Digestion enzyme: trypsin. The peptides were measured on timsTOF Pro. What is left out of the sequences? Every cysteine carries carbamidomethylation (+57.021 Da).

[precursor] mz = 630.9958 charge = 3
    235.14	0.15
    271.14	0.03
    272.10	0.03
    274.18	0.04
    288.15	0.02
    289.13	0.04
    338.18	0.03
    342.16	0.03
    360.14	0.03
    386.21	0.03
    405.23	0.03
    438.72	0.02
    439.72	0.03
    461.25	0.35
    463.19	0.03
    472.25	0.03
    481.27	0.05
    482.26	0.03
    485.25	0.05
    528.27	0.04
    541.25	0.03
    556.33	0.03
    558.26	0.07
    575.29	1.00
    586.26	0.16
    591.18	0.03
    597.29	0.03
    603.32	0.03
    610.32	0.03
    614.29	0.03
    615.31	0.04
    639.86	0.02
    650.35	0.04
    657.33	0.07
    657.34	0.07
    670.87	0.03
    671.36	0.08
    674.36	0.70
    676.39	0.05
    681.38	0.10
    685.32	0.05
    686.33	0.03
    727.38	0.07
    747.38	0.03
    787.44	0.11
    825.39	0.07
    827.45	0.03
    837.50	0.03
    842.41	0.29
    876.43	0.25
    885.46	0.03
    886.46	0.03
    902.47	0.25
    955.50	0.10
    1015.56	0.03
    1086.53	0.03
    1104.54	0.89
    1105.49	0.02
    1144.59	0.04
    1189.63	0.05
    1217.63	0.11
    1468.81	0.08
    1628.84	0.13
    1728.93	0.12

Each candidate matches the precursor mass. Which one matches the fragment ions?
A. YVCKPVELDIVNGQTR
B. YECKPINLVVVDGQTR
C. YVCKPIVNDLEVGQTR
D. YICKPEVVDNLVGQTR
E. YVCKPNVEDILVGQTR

A - YVCKPVELDIVNGQTR. Matches (b and y ions) = 16 for A, 1 for B, 4 for C, 4 for D and 5 for E.

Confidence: 99%
Fragment assignments:
235.14 a2
271.14 internal VNG
288.15 y5++
289.13 internal CK
386.21 y3-H2O
438.72 b7++
461.25 y4
485.25 internal VCKP
558.26 y5-NH3
575.29 y5
650.35 b11-NH3++
657.33 y6-NH3
670.87 y12++
674.36 y6
747.38 b6
787.44 y7
876.43 b7
885.46 y8-NH3
886.46 y8-NH3 iso1
902.47 y8
1015.56 y9
1086.53 b9-H2O
1104.54 b9
1144.59 y10
1189.63 a10
1217.63 b10
1468.81 y13
1628.84 y14